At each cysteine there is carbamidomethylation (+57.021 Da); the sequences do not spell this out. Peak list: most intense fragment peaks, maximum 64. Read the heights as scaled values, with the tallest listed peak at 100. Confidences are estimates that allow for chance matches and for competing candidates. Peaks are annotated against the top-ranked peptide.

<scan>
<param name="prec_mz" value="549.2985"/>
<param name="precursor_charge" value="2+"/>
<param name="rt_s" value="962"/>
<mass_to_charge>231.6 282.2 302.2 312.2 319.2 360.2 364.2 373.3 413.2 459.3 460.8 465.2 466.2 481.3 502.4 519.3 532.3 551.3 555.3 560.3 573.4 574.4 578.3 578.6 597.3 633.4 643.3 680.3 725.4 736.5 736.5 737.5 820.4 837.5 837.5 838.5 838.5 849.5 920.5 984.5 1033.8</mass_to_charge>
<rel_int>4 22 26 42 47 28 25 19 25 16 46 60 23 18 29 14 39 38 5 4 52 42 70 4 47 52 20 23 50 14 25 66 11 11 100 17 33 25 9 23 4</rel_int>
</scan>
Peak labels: 373.3 y3, 502.4 y4, 555.3 y5-H2O, 573.4 y5, 578.3 b5-H2O, 725.4 b6, 736.5 y6, 820.4 b7-H2O or y7-NH3, 837.5 y7, 984.5 y8
Sequences that fit:
  IM[Oxidation]TYAEILK (0.99)
Modifications: oxidation on M2 | Elemental formula: C50H84N10O15S | Matched intensity: 31% | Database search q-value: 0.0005 | Protein: Uncharacterized transporter YDR338C (YDR338C, Q05497) | Position in protein: 659-667 | Organism: Saccharomyces cerevisiae | Neutral mass: 1096.582 Da

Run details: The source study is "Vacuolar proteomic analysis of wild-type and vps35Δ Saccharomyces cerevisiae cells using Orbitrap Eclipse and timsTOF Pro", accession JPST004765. Sample species: Saccharomyces cerevisiae. Sample conditions: strain: BY4741; material: isolated vacuoles; genotype: wild type; time: stationary phase. The protease here was trypsin. Low-resolution MS/MS; allow 0.5 m/z on fragment masses.